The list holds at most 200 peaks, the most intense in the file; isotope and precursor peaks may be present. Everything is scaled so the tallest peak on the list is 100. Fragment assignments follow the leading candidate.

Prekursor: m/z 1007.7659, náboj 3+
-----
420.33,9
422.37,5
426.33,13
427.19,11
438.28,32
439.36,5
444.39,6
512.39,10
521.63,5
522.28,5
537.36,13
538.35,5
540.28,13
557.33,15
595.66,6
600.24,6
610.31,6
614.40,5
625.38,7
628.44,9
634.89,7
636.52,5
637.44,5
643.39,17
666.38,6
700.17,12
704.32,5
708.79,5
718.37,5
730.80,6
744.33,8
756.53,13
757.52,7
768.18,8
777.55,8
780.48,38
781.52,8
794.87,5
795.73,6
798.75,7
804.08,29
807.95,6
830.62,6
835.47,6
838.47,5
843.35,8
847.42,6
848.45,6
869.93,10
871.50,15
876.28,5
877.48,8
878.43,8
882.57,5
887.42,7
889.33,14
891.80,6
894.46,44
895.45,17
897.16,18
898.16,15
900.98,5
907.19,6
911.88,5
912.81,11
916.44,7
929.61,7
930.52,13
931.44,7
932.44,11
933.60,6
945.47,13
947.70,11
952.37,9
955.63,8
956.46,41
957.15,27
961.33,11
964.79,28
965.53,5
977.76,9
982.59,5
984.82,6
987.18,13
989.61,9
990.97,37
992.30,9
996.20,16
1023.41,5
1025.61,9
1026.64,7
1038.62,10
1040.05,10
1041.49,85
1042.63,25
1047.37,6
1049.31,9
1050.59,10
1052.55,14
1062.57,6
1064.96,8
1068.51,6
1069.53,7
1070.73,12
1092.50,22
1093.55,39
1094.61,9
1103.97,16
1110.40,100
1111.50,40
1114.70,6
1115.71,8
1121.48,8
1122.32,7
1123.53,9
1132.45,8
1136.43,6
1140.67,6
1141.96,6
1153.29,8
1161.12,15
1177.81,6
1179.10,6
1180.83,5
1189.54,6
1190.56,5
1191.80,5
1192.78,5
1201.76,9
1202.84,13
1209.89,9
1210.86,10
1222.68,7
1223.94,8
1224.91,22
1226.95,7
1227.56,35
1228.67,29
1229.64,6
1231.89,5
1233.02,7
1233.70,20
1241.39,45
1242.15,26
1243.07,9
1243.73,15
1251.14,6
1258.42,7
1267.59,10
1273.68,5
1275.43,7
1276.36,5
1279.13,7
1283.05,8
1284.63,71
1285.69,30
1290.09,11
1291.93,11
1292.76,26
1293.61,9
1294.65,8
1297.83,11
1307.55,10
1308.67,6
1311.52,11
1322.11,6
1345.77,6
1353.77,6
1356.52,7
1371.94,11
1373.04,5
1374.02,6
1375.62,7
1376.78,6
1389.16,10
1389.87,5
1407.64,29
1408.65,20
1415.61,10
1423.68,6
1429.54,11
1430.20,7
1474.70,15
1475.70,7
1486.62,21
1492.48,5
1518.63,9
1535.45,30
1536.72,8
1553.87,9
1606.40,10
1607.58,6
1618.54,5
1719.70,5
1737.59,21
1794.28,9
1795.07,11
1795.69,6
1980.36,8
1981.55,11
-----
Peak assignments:
y4 438.28
y5 537.36
y6 666.38
y7 780.48
y8 894.46
y9 1041.49
y10 1227.56
y11 1284.63
y12 1415.61
y13 1486.62
y14^2 807.95
y17^2 956.46
y21^2 1233.02
b4 557.33
b8 1110.40
b11 1407.64
b13^2 804.08
b16^2 990.97
b18^2 1121.48
b21^2 1292.76
y11-17 1267.59
b4-17 540.28
b9-18 1189.54
b14-18 1719.70
y4 iso1 439.36
y5 iso1 538.35
y7 iso1 781.52
y8 iso1 895.45
y9 iso1 1042.63
b8 iso1 1111.50
y10 iso1 1228.67
y11 iso1 1285.69
b11 iso1 1408.65
Candidate: QWEIC[Carbamidomethyl]DDYPSLQAMGWFNNEVGSM[Oxidation]K - almost certain
Formula: C132H189N33O43S3
Calculated monoisotopic mass: 3020.2779 Da
Share of listed intensity explained: 36%
Precursor neutral mass: 3020.276 Da
Residues whose order the peaks leave open: Q1-I4, C5-Y8, P9-L11, G22-K25

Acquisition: The analysed material came from Rattus norvegicus. The sample: strain: Brown Norway; material: retina. Digest: trypsin. Data acquired on LTQ Orbitrap Velos. Fragment tolerance: 0.5 m/z.